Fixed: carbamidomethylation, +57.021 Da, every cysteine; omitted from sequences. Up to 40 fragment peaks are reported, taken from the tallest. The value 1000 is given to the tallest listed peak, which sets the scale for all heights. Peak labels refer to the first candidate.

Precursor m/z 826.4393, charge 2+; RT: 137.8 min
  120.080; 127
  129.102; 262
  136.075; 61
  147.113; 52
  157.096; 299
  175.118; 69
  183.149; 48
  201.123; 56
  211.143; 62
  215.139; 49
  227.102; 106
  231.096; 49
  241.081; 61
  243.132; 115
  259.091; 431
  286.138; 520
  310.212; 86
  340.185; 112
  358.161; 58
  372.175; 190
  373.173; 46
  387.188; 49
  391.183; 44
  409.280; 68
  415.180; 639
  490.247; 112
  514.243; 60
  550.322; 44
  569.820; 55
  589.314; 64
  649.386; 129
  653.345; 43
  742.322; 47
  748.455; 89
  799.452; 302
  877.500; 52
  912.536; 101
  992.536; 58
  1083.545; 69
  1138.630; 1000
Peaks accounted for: 129.102 a1; 147.113 y1; 157.096 b1; 183.149 internal LP-CO; 211.143 internal LP; 215.139 internal EL-CO; 227.102 internal PE; 231.096 internal EE-CO; 241.081 internal EE-H2O; 243.132 internal EL; 259.091 internal EE; 286.138 b2; 310.212 internal PLV; 340.185 internal PEL; 358.161 internal EEV; 373.173 y3-H2O; 387.188 a3; 391.183 y3; 409.280 internal PLVV; 415.180 b3; 490.247 y4; 514.243 b4; 550.322 internal PELPL; 569.820 y10 2+; 589.314 y5; 649.386 internal PELPLV; 653.345 internal PLVVED; 799.452 y7; 912.536 y8; 1138.630 y10
Proposed sequence: [Carbamyl]-IEEVPELPLVVEDK (almost certain)
Modifications: carbamylation on the N-terminus | Chemical formula: C74H122N16O26 | Error: -4.6 ppm | Matched intensity: 86% | Species: Homo sapiens | Order not shown by the fragments: P5-E6, P8-L9, E12-D13

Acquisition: The sample was prepared from Homo sapiens. Experimental condition: run type: fraction series; strain: HEK293; material: cells; dose: 1 mg peptide; fraction: 01. The peptides result from digestion with trypsin. Fragmented by HCD.